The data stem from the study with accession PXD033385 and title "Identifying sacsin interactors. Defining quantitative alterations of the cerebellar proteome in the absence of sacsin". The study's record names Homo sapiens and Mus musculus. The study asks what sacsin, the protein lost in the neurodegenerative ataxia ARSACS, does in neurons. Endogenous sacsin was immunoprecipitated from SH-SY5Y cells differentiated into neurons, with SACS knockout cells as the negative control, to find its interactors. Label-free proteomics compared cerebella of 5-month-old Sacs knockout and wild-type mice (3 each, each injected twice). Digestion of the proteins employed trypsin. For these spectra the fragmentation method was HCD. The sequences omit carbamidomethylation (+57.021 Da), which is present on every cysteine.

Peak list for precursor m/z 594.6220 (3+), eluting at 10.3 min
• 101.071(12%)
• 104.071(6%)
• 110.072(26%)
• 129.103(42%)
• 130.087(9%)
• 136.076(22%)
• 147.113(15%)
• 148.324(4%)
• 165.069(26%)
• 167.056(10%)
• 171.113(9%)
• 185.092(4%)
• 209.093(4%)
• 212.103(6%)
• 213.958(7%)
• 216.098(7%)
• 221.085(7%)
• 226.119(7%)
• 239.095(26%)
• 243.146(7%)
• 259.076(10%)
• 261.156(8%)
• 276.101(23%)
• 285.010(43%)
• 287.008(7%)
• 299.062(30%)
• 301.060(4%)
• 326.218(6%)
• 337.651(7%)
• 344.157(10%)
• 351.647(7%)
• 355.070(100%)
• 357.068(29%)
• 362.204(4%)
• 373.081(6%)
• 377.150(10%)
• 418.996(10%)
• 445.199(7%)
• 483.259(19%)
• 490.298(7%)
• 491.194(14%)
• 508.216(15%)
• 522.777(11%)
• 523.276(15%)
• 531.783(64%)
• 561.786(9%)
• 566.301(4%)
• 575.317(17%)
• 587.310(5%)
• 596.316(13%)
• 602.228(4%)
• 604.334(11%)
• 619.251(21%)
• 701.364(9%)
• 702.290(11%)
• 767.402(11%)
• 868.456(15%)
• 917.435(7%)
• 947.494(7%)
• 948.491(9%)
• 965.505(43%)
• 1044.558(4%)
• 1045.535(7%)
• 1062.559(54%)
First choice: M(ox)QTNQTPPTYNKTNK [99%]
Calculated monoisotopic mass: 1780.8414 Da | Matched intensity: 51% | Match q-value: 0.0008 | Residues whose order the peaks leave open: M1-Q2, Y10-N11
Fragment annotation: Imm-Q 101.071, y1-H2O 129.103, y1-NH3 130.087, Imm-Y 136.076, y1 147.113, b2-CH4SO 212.103, internal-TN 216.098, y2-H2O 243.146, b2-NH3 259.076, y2 261.156, b2 276.101, internal-QTN 344.157, y3 362.204, b3 377.150, y8++ 483.259, y4 490.298, b4 491.194, y9-H2O++ 522.777, y9-NH3++ 523.276, y9++ 531.783, y5-NH3 587.310, b5-NH3 602.228, b5 619.251, internal-PPTYNK 701.364, b6-H2O 702.290, y6 767.402, y7 868.456, y8-H2O 947.494, y8 965.505, y9-H2O 1044.558, y9-NH3 1045.535, y9 1062.559